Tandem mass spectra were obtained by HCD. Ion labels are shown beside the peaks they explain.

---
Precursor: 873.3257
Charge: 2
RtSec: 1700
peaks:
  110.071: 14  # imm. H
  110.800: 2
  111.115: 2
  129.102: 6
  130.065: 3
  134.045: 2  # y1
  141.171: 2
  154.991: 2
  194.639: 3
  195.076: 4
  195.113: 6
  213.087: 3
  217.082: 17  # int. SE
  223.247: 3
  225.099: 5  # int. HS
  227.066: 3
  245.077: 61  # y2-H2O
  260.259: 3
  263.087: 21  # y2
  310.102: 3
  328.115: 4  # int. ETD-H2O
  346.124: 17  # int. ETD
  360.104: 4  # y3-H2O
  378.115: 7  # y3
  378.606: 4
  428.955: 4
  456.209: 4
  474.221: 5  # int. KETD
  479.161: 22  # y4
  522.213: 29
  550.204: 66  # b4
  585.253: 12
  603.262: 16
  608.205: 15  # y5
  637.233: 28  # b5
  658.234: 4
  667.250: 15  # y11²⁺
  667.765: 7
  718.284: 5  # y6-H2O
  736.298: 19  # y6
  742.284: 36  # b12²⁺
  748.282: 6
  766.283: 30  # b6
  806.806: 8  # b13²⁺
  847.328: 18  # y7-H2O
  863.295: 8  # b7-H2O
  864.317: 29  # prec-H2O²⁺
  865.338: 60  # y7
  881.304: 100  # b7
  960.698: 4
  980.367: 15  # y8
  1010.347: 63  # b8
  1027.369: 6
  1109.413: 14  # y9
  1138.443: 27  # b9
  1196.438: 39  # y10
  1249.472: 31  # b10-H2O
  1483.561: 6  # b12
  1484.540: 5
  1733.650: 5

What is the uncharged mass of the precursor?
1744.637 Da, which is the difference m/z − 1.00728 multiplied by 2.

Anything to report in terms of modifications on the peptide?
Yes, namely cyclisation to pyroglutamate on the N-terminus.

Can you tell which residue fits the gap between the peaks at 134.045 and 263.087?
Taking the difference yields 129.042, in agreement with glutamate (E), residue mass 129.043.

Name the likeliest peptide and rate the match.
- [Gln->pyro-Glu]-QWDHSEDEKETDED | 99%

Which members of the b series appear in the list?
b4, b5, b6, b7, b8, b9, b12 and b13.

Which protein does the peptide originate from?
Outer dynein arm-docking complex subunit 4 (ODAD4, Q96NG3), residues 538 to 551.

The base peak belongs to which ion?
m/z 881.304, ion b7, the first 7 residues (QWDHSED), charge 1+.

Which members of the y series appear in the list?
y1, y2, y3, y4, y5, y6, y7, y8, y9, y10 and y11.